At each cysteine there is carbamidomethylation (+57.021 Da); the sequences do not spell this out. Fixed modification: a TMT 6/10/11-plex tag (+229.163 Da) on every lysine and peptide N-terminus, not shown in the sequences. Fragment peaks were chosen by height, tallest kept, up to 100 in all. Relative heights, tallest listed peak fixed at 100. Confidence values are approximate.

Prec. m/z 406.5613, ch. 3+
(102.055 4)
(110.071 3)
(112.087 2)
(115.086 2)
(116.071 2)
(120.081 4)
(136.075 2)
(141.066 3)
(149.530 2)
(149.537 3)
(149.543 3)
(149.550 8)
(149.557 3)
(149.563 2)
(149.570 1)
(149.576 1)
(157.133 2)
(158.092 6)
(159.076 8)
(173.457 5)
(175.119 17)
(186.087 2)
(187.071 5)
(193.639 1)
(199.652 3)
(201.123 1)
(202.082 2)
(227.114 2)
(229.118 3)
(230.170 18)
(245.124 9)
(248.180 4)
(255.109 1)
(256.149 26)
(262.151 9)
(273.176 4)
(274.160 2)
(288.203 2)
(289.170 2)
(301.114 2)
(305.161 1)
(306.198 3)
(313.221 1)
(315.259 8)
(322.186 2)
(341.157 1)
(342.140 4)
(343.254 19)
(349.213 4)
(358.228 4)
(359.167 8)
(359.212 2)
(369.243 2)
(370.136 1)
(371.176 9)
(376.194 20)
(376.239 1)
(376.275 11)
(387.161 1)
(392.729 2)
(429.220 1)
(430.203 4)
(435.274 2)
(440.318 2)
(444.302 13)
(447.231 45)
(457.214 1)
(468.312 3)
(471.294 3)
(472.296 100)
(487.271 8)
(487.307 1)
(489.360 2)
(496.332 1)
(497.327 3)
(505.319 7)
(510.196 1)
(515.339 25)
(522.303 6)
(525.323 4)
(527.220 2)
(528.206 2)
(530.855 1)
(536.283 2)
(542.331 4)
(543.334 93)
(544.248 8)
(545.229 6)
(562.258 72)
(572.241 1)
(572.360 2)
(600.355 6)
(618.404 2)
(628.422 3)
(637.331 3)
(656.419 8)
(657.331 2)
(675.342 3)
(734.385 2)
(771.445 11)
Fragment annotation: 102.055 (immonium E), 112.087 (immonium R-NH3), 158.092 (y1-NH3), 159.076 (int DA-CO), 175.119 (y1), 186.087 (int AN), 187.071 (int DA), 201.123 (int LD-CO), 202.082 (int NS), 229.118 (int LD), 230.170 (intact tag), 245.124 (y2-NH3), 262.151 (y2), 301.114 (int DAN), 315.259 (a1), 343.254 (b1), 359.167 (y3-NH3), 376.194 (y3), 429.220 (y4-H2O), 430.203 (y4-NH3), 444.302 (a2), 447.231 (y4), 472.296 (b2), 515.339 (a3), 525.323 (b3-H2O), 543.334 (b3), 544.248 (y5-H2O), 545.229 (y5-NH3), 562.258 (y5), 628.422 (a4), 656.419 (b4), 657.331 (y6-H2O), 675.342 (y6), 771.445 (b5)
Putative IDs:
  LEALDANSR (high)
Mods: only the fixed ones | Chemical formula: C48[13C]4H89N14[15N]O18 | Monoisotopic mass: 1216.6615 Da | Intensity explained: 72%

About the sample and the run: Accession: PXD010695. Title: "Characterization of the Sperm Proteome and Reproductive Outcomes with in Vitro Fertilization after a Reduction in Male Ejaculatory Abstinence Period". Derived from Homo sapiens. Sperm proteins digested with trypsin; label-free LC-MS/MS proteomics and analysis of lysine modifications (trimethyl, butyryl, propionyl, malonyl). Conditions of this sample: material: sperm from semen; clinical group: normal. The protein sample was treated with trypsin for digestion. Run on Orbitrap Fusion, fragmented with HCD.